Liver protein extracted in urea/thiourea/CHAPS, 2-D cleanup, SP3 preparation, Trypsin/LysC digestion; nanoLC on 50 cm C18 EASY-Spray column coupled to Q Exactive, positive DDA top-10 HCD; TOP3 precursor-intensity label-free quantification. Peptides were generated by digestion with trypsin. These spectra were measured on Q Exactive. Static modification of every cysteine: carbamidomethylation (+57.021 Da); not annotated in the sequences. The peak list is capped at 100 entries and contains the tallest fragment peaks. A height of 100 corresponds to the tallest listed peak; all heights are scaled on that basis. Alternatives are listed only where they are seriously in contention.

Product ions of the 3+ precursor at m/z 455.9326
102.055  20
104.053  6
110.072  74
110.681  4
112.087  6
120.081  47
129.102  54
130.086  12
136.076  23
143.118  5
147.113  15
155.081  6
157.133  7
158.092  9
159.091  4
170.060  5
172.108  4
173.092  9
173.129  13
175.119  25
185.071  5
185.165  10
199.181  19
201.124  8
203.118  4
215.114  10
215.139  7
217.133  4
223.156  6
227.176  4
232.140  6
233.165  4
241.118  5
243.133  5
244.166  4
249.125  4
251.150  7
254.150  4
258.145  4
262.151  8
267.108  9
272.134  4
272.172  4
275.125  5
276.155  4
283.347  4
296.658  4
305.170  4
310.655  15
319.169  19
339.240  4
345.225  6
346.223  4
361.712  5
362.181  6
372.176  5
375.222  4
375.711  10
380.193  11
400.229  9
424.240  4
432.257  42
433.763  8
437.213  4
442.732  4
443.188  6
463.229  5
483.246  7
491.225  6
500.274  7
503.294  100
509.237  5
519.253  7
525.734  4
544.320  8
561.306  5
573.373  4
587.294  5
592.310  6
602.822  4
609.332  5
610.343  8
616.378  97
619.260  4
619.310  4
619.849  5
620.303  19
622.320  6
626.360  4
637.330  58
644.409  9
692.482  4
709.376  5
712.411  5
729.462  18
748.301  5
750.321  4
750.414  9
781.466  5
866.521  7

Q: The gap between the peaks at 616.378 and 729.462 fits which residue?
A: The residue matching the gap of 113.084 is leucine or isoleucine (L/I), residue mass 113.084.

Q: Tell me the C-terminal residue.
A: The residue is arginine (R).

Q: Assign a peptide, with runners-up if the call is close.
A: {"KELEHLLASIGR": "99%"}

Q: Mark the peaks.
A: 102.055 [immonium E]; 110.072 [immonium H]; 112.087 [immonium R-NH3]; 158.092 [y1-NH3]; 173.129 [int. SI-CO]; 175.119 [y1]; 199.181 [int. LL-CO]; 201.124 [int. SI]; 215.114 [y2-NH3]; 215.139 [int. EL-CO]; 223.156 [int. HL-CO]; 227.176 [int. LL]; 232.140 [y2]; 241.118 [b2-NH3]; 243.133 [int. EL]; 251.150 [int. HL]; 258.145 [b2]; 267.108 [int. EH]; 310.655 [b5-NH3^2]; 319.169 [b5^2]; 345.225 [y3]; 362.181 [int. LEH-H2O]; 372.176 [int. ELE]; 375.711 [b6^2]; 380.193 [int. LEH]; 432.257 [y4]; 433.763 [y8^2]; 483.246 [b4-NH3]; 500.274 [b4]; 503.294 [y5]; 509.237 [int. ELEH]; 609.332 [a5]; 610.343 [y11-H2O^2]; 616.378 [y6]; 620.303 [b5-NH3]; 637.330 [b5]; 729.462 [y7]; 750.414 [b6]; 866.521 [y8]

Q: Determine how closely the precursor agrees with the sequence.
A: Calculation gives m/z 455.9331, hence an error of -1.2 ppm.

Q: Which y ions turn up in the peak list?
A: y1, y2, y3, y4, y5, y6, y7 and y8.

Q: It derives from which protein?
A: COMM domain-containing protein 3 (COMD3, E6ZII2), residues 109 to 120.

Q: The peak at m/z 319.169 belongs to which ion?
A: The peak at m/z 319.169 is b5^2: the first 5 residues (KELEH), charge 2+.